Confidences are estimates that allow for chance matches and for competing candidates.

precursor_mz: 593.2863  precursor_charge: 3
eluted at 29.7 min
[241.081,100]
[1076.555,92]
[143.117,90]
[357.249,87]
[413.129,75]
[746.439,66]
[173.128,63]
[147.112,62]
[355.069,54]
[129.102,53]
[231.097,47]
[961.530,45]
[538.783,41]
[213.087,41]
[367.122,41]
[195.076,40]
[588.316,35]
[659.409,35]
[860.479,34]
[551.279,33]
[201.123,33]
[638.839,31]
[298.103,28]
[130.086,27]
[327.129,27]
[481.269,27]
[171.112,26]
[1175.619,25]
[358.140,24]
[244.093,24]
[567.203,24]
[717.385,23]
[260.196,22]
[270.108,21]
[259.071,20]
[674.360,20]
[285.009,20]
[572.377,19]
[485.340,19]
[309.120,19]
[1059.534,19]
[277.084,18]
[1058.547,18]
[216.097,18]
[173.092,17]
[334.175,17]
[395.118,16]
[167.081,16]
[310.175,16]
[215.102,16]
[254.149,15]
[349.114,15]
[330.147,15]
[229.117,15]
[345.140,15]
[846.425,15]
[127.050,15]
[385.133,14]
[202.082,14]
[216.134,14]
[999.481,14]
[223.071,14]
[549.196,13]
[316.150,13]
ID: EEGDATVDTNSSSKPLK
Certainty: 0.99
Modifications: none
Molecular formula: C72H120N20O32
Theoretical neutral mass: 1776.8378 Da
Backbone bonds with an ion: 13 of 16
Protein match: tRNA(Thr) (cytosine(32)-N(3))-methyltransferase (ABP140, Q08641)
Residues: 16-32
Residues the ladder does not order: E1-D4
Peak labels: [(241.081, "b2-H2O"), (1076.555, "y10"), (357.249, "y3"), (413.129, "b4-H2O"), (746.439, "y7"), (173.128, "int TV-CO"), (147.112, "y1"), (129.102, "y1-H2O"), (231.097, "a2"), (961.530, "y9"), (538.783, "y10++"), (588.316, "y11++"), (659.409, "y6"), (860.479, "y8"), (201.123, "int TV"), (638.839, "y12++"), (298.103, "b3-H2O"), (130.086, "y1-NH3"), (481.269, "y9++"), (1175.619, "y11"), (244.093, "int GDA"), (260.196, "y2"), (674.360, "y13++"), (572.377, "y5"), (485.340, "y4"), (1059.534, "y10-NH3"), (1058.547, "y10-H2O"), (216.097, "int TN"), (173.092, "int AT"), (215.102, "int VD"), (345.140, "int GDAT"), (202.082, "int NS"), (216.134, "int SK"), (316.150, "int TVD")]

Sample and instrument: The sample was prepared from Saccharomyces cerevisiae. Benchmark study testing how statistical analysis affects the detection of differentially abundant proteins in label-free LC-MS/MS. Four samples with a constant yeast tryptic digest background were spiked with six proteins at different known amounts, and each sample was analysed in three acquisitions. This project holds the OpenMS analysis exported to mzTab. Sample details: strain: S288c (ATCC 204508); material: tryptic digest of whole cells with spiked-in protein digests; spike-in mixture: sample 1. Proteins were digested with trypsin. The measurements used Q Exactive as the mass spectrometer and HCD for fragmentation.